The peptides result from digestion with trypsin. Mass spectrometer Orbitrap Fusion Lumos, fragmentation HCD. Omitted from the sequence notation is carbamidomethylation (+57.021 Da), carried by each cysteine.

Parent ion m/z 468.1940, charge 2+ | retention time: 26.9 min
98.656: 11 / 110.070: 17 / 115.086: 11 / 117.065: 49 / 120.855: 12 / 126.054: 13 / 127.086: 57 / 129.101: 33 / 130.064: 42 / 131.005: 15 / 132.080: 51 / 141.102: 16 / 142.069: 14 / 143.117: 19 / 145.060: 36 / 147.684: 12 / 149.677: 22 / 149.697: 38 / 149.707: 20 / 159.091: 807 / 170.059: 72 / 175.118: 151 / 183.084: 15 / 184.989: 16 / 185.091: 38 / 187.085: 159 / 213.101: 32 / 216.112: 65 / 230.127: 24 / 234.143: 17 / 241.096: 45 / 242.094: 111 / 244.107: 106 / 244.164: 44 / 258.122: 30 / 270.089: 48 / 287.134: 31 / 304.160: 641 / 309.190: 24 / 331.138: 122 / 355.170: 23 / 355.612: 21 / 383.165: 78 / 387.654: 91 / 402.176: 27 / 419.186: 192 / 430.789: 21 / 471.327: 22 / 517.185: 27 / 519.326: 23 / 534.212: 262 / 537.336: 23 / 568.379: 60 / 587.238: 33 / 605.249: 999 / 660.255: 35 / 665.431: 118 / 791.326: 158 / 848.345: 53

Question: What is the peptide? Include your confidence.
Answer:
  SGWADDER [confident, 99%]

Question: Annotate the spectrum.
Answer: 175.118 y1; 304.160 y2; 419.186 y3; 534.212 y4; 605.249 y5; 791.326 y6; 848.345 y7; 145.060 b2; 331.138 b3; 402.176 b4; 287.134 y2-NH3; 517.185 y4-NH3; 587.238 y5-H2O; 387.654 y6-NH3 2+; 117.065 a2; 216.112 GW-CO internal; 230.127 WA-CO internal; 244.107 GW internal; 258.122 WA internal; 159.091 immonium W

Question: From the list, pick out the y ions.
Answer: y1, y2, y3, y4, y5, y6 and y7.

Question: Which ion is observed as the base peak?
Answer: For m/z 605.249, the assignment is y5: the last 5 residues (ADDER), charge 1+.

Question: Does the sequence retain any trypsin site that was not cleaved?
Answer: It has none.